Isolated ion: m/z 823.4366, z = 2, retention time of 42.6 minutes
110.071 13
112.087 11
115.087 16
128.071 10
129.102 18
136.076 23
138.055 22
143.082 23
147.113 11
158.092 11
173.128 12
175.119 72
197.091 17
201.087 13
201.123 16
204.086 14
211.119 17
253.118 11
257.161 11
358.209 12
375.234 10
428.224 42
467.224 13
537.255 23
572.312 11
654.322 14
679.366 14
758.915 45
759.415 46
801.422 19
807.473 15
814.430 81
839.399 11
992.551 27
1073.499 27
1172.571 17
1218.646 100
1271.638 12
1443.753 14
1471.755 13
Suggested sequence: EAARPENAYAVVTVR
Conf.: near certain
Elemental formula: C71H116N22O23
Calculated mass: 1644.8584 Da
Precursor mass error: +0.2 ppm
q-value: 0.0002
Protein: IP09724p (Dmel\CG15877, Q9W019)
Residues: 136-150
Species: Drosophila melanogaster
Precursor neutral mass: 1644.859 Da
Fragment matches: [(175.119, "y1"), (375.234, "y3"), (807.473, "y7"), (992.551, "y9"), (1218.646, "y11"), (758.915, "y14^2"), (201.087, "b2"), (428.224, "b4"), (654.322, "b6"), (839.399, "b8"), (1073.499, "b10"), (537.255, "b10^2"), (1172.571, "b11"), (1271.638, "b12"), (1471.755, "b14"), (158.092, "y1-17"), (257.161, "y2-17"), (358.209, "y3-17"), (679.366, "y12-17^2"), (1443.753, "a14"), (814.430, "precursor-18^2"), (115.087, "int(AA-28)"), (143.082, "int(AA)"), (173.128, "int(VT-28)"), (201.123, "int(VT)"), (112.087, "immonium R-17"), (136.076, "immonium Y"), (759.415, "y14^2+i")]

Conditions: Sample source (organism): Drosophila melanogaster. For digestion, trypsin was used. Instrument used: Q Exactive. Fragmentation used: HCD.